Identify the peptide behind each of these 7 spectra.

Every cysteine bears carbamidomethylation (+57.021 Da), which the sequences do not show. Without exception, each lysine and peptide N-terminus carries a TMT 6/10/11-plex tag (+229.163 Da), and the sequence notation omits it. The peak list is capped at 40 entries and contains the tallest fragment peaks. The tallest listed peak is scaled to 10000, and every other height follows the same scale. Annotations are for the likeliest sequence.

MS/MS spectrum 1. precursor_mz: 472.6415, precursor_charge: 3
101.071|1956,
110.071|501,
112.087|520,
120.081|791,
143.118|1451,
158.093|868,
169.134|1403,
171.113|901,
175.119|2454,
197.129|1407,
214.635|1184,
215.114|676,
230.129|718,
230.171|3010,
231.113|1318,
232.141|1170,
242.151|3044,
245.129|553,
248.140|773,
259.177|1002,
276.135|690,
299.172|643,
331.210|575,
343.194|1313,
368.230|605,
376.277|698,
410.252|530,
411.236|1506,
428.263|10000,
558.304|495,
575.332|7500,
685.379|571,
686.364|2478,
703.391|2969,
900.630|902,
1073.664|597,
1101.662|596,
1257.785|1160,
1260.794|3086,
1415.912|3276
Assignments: 1415.91 (precursor); 230.17 (tag ion); 175.12 (y1); 232.14 (y2); 900.63 (b4); 158.09 (y1-NH3); 215.11 (y2-NH3); 1073.66 (y8); 112.09 (R-NH3 immonium)
Proposed peptides:
#1 LSLKLNGGR 0.90
Calculated monoisotopic mass: 1414.9026 Da | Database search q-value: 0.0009

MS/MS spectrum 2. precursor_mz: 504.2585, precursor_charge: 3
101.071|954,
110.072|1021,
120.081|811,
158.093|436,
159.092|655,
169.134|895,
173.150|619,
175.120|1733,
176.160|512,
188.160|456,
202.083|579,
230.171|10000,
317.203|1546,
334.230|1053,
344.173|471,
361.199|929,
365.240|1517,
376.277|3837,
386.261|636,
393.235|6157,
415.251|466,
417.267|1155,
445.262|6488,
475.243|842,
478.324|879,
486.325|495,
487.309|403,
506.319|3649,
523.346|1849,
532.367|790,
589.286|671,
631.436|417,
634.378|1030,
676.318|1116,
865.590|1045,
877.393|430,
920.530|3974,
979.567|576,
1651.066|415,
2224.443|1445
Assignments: 230.17 (tag ion); 393.24 (b1); 506.32 (b2); 175.12 (y1); 365.24 (a1); 676.32 (y5); 634.38 (b3); 101.07 (Q immonium); 361.20 (y2); 478.32 (a2); 475.24 (y3); 589.29 (y4); 159.09 (W immonium); 344.17 (y2-NH3); 158.09 (y1-NH3); 877.39 (y7)
Proposed peptides:
#1 YLQSNSNNWR 0.99
Calculated monoisotopic mass: 1509.7527 Da | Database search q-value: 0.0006

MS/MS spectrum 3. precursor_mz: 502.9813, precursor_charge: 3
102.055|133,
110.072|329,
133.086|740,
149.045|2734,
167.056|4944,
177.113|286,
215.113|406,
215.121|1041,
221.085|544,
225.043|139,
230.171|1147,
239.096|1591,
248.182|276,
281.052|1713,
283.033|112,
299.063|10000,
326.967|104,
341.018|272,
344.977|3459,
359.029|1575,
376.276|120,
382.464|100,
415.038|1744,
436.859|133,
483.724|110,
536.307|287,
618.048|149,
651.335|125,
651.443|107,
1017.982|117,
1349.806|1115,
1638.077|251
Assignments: 230.17 (tag ion); 536.31 (y2); 651.34 (y3); 376.28 (y1)
Proposed peptides:
#1 GKLVDCK 0.90
Calculated monoisotopic mass: 1505.9208 Da | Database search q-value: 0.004

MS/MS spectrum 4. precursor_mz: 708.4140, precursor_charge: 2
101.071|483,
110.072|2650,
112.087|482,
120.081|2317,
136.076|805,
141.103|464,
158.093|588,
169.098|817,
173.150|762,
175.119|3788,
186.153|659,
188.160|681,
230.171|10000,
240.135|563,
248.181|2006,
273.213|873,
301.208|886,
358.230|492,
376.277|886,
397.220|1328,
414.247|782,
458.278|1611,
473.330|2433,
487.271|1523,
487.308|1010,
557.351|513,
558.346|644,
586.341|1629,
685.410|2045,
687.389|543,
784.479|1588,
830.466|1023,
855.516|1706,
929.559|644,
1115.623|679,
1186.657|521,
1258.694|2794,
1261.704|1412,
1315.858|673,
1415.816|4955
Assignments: 230.17 (tag ion); 1415.82 (precursor); 175.12 (y1); 120.08 (F immonium); 685.41 (b5); 855.52 (b7); 586.34 (b4); 784.48 (b6); 487.27 (b3); 397.22 (y4-NH3); 301.21 (b1); 273.21 (a1); 414.25 (y4); 1115.62 (y11); 558.35 (a4); 929.56 (y9); 158.09 (y1-NH3); 240.14 (internal-PAA); 358.23 (b2); 112.09 (R-NH3 immonium)
Proposed peptides:
#1 AGEVVVAFPAAR 0.99
Calculated monoisotopic mass: 1414.8135 Da | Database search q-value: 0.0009

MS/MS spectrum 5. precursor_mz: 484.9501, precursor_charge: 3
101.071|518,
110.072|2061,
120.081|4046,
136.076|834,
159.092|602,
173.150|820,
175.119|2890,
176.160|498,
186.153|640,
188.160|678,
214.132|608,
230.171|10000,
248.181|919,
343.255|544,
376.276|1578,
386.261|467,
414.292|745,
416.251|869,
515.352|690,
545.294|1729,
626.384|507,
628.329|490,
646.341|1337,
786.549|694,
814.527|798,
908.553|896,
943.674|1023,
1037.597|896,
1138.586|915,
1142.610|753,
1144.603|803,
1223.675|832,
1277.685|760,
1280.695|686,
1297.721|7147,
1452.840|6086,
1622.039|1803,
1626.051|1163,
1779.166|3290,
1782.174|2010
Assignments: 230.17 (tag ion); 1452.84 (precursor); 120.08 (F immonium); 175.12 (y1); 545.29 (b2); 646.34 (b3); 908.55 (y5); 1037.60 (y6); 416.25 (b1); 515.35 (y2-NH3); 159.09 (W immonium); 101.07 (Q immonium); 628.33 (b3-H2O)
Proposed peptides:
#1 WETFQKR 0.98
Calculated monoisotopic mass: 1451.8291 Da | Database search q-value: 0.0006

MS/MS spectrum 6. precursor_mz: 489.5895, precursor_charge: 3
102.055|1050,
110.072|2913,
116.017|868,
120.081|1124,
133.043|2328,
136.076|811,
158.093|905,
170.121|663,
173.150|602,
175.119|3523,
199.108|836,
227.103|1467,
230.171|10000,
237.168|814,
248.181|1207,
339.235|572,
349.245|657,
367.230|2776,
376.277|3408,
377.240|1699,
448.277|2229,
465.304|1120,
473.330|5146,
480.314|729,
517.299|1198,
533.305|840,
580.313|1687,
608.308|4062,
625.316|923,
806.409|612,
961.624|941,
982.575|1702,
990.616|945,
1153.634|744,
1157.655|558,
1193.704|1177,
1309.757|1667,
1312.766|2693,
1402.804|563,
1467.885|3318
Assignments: 230.17 (tag ion); 473.33 (y2); 608.31 (b3); 376.28 (y1); 133.04 (C(cam) immonium); 448.28 (b2); 377.24 (b1); 580.31 (a3); 120.08 (F immonium); 102.06 (E immonium); 237.17 (y2++); 349.25 (a1)
Proposed peptides:
#1 FACPECPK 0.95
Calculated monoisotopic mass: 1465.7463 Da | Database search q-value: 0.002

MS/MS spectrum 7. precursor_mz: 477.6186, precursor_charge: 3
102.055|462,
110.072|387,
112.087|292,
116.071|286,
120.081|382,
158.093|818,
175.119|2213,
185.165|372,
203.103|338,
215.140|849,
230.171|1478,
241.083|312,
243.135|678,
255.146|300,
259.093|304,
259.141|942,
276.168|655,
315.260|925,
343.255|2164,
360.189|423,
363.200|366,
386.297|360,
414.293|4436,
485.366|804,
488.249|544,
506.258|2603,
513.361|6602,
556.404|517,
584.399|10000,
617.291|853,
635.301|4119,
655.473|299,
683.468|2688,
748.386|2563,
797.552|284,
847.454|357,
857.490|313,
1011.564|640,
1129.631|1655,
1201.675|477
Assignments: 584.40 (b4); 513.36 (b3); 414.29 (b2); 635.30 (y5); 683.47 (b5); 506.26 (y4); 748.39 (y6); 175.12 (y1); 343.26 (b1); 230.17 (tag ion); 259.14 (y2-NH3); 315.26 (a1); 617.29 (y5-H2O); 215.14 (internal-LE-CO); 158.09 (y1-NH3); 485.37 (a3); 243.14 (internal-LE); 276.17 (y2); 488.25 (y4-H2O); 556.40 (a4); 102.06 (E immonium); 360.19 (y3-NH3); 386.30 (a2); 847.45 (y7); 203.10 (internal-TT); 241.08 (internal-EE-H2O); 259.09 (internal-EE); 655.47 (a5); 112.09 (R-NH3 immonium)
Proposed peptides:
#1 IAVAVLEETTR 0.99
Calculated monoisotopic mass: 1429.8343 Da | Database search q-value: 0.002

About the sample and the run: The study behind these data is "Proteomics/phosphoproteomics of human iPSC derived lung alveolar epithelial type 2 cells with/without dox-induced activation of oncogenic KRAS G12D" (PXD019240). Organism: Homo sapiens. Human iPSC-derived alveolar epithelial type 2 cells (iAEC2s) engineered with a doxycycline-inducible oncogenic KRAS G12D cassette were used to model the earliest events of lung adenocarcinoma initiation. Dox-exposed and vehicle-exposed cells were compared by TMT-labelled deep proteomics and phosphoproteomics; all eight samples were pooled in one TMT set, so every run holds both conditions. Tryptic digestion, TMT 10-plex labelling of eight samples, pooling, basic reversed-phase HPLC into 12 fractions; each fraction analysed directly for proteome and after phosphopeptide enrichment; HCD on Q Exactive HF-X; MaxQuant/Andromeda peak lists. Peptides were produced with trypsin as the protease. Source instrument: Q Exactive HF-X. Peaks come from MaxQuant's processed lists, in which most multiply charged fragments are given as 1+.